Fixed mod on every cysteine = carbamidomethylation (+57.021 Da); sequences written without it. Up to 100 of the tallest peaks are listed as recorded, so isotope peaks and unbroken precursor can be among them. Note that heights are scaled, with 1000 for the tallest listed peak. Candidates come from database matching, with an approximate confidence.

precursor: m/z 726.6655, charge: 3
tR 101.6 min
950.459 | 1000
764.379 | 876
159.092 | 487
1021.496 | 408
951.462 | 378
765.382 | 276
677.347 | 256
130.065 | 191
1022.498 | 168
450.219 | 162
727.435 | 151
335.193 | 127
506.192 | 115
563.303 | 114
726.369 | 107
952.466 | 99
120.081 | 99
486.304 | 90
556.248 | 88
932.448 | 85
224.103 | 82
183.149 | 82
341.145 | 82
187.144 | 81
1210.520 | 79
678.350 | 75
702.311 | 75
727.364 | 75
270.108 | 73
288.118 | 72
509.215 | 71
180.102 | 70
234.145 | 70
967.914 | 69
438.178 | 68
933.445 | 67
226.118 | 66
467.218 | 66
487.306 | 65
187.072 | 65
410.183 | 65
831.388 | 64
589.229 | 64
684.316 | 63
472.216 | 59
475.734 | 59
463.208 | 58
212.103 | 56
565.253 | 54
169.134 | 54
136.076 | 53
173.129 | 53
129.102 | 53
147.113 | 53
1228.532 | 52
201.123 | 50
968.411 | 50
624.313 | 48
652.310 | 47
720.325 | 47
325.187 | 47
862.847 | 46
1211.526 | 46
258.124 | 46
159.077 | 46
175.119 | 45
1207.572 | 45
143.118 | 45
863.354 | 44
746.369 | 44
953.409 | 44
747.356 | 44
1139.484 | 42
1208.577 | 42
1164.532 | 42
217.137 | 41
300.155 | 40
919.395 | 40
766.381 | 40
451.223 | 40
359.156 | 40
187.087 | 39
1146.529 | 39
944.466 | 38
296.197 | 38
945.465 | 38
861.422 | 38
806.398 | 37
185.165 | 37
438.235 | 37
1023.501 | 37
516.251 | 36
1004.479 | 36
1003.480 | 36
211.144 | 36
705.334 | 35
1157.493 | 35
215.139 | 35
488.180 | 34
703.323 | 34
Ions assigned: {"147.113": "y1", "234.145": "y2", "335.193": "y3", "450.219": "y4", "563.303": "y5", "677.347": "y6", "764.379": "y7", "950.459": "y8", "475.734": "y8++", "1021.496": "y9", "1207.572": "y10", "187.072": "b2", "288.118": "b3", "359.156": "b4", "506.192": "b5", "720.325": "b7", "1157.493": "b11", "1228.532": "b12", "129.102": "y1-H2O", "746.369": "y7-H2O", "747.356": "y7-NH3", "932.448": "y8-H2O", "467.218": "y8-NH3++", "1003.480": "y9-H2O", "270.108": "b3-H2O", "341.145": "b4-H2O", "488.180": "b5-H2O", "589.229": "b6-H2O", "702.311": "b7-H2O", "953.409": "b10-H2O", "1139.484": "b11-H2O", "1164.532": "b12-CH4SO", "1210.520": "b12-H2O", "159.077": "a2", "705.334": "prec-CH4SO+++", "187.144": "int(TI-CO)", "215.139": "int(TI)", "258.124": "int(WA)", "438.178": "int(N(-nh3)GPW)", "451.223": "y4 13C", "678.350": "y6 13C", "765.382": "y7 13C", "766.381": "y7 13C2", "933.445": "y8-H2O 13C", "951.462": "y8 13C", "952.466": "y8 13C2", "1004.479": "y9-H2O 13C", "1022.498": "y9 13C", "1023.501": "y9 13C2", "1208.577": "y10 13C", "1211.526": "b12-H2O 13C"}
Ranked matches:
* GETAM(ox)TIN(-nh3)GPWAWSNIDTSK	70%
* none of these	30%
Measured neutral mass: 2176.975 Da

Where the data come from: The biological source of the sample is Homo sapiens. Experimental condition: material: recombinant DNMT3A1 (1-427) in complex with H3Kc36me2 nucleosomes; treatment: EDC/sulfo-NHS cross-linking; extract: gel bands above DNMT3A1 1-427, tryptic digest. Proteolysis was carried out with trypsin. Instrument | Orbitrap Fusion Lumos.